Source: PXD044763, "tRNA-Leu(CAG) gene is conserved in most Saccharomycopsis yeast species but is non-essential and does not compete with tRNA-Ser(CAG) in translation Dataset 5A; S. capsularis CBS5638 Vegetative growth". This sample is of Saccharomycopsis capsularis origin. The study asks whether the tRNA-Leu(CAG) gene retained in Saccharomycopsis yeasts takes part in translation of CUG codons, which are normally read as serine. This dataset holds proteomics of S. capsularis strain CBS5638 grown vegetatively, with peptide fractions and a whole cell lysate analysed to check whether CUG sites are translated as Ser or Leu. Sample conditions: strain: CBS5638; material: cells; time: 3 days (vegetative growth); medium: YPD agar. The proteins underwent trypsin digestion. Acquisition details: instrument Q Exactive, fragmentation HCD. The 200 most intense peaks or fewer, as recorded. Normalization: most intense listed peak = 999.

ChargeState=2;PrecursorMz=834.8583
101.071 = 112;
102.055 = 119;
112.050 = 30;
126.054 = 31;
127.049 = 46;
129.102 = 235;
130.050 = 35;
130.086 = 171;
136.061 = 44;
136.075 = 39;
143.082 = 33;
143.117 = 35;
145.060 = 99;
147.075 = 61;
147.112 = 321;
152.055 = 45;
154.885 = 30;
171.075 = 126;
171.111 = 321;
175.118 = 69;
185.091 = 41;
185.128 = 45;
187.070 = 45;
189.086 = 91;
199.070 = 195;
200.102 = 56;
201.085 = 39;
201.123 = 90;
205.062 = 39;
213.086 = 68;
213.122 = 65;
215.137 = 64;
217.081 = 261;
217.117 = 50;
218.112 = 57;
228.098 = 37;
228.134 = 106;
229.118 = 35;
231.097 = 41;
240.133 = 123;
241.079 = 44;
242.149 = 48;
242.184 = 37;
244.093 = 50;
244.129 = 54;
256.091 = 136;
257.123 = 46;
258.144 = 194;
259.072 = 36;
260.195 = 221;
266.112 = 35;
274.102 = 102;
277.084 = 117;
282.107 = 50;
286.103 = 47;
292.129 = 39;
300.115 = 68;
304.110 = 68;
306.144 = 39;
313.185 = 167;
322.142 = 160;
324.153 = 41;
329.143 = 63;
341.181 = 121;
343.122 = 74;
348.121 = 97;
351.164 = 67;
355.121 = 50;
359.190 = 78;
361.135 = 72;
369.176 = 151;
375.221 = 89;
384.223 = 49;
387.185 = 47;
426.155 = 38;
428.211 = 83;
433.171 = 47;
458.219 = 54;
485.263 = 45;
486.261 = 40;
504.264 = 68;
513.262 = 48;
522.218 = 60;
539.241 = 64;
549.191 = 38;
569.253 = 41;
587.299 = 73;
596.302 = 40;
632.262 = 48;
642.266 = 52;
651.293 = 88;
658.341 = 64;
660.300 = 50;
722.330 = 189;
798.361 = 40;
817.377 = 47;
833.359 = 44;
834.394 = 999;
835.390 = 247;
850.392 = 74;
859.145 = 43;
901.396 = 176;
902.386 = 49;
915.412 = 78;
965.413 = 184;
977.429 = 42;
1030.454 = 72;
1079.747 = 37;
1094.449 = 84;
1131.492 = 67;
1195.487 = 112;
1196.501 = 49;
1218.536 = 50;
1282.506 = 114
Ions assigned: 147.112 y(1), 260.195 y(2), 375.221 y(3), 504.264 y(4), 651.293 y(5), 722.330 y(6), 850.392 y(7), 965.413 y(8), 171.111 b(2), 258.144 b(3), 387.185 b(4), 129.102 y(1)-H2O, 130.086 y(1)-NH3, 242.184 y(2)-H2O, 587.299 y(5)-CH4SO, 658.341 y(6)-CH4SO, 1218.536 y(11)-CH4SO, 240.133 b(3)-H2O, 369.176 b(4)-H2O, 143.117 a(2), 359.190 a(4), 256.091 int. GSE-H2O, 274.102 int. GSE, 286.103 int. SES-H2O, 304.110 int. SES, 348.121 int. AM[+15.9949]E, 361.135 int. GSES, 101.071 Imm-Q, 102.055 Imm-E
First choice: IGSESTEDQAM[+15.9949]EDIK
Match probability: 99%
Theoretical neutral mass: 1667.7196 Da
Share of listed intensity explained: 35%
Cleavages seen: 11 of 14
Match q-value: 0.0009
Precursor neutral mass: 1667.702 Da
Termini: one end was not made by the enzyme